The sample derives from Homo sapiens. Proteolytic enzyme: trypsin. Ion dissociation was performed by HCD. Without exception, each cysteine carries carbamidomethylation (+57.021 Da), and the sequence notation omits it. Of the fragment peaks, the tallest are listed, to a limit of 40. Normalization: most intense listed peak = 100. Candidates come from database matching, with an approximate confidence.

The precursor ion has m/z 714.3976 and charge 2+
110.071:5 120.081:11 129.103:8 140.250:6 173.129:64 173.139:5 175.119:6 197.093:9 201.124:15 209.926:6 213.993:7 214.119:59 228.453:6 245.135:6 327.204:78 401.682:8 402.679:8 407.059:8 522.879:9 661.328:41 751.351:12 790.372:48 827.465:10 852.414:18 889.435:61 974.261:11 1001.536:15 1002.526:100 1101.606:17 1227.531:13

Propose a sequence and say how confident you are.
1. VNLVLVQ(deam)GNVSER (confident)

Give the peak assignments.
[(1002.526, "y9"), (327.204, "b3"), (889.435, "y8"), (214.119, "b2"), (790.372, "y7"), (661.328, "y6"), (197.093, "b2-NH3"), (175.119, "y1")]

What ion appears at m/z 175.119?
That peak, m/z 175.119, is y1: the last residue (R), charge 1+.